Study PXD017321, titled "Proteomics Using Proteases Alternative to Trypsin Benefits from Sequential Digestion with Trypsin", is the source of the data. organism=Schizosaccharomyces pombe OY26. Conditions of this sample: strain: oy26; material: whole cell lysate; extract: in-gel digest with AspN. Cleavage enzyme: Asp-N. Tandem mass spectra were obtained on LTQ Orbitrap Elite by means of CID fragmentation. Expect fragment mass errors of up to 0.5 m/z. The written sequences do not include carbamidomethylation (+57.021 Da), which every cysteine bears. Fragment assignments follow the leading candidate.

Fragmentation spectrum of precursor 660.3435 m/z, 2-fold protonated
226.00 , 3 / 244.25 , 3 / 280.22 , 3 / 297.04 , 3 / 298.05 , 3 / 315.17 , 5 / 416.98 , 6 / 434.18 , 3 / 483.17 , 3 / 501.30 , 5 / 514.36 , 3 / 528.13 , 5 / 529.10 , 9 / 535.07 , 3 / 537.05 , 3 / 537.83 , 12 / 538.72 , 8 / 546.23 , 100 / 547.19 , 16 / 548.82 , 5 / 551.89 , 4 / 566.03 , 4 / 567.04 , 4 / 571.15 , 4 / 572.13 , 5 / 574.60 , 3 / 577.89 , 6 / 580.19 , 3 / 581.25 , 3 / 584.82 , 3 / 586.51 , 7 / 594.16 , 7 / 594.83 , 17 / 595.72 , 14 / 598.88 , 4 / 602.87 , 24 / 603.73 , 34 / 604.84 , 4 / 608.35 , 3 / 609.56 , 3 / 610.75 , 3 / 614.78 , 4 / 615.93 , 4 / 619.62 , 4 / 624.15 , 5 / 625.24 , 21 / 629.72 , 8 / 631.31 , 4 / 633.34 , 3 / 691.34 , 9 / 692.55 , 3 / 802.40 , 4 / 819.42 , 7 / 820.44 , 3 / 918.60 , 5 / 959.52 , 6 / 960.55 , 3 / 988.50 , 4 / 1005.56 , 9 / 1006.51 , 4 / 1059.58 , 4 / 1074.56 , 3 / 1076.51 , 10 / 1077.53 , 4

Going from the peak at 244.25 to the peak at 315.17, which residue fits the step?
Gap: 70.92 | Match: alanine (A) | Residue mass: 71.04

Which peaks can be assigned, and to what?
244.25	b2
315.17	b3
501.30	b5
537.83	b10^2
546.23	y5-NH3
547.19	y5-NH3+i
594.83	b11^2
602.87	y11^2
691.34	y6
802.40	y7-NH3
819.42	y7
820.44	y7+i
918.60	y8
959.52	b9
960.55	b9+i
988.50	y9-NH3
1005.56	y9
1006.51	y9+i
1059.58	y10-NH3
1074.56	b10
1076.51	y10
1077.53	y10+i

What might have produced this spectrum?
{"DKASVKKSDDNL": "very high"}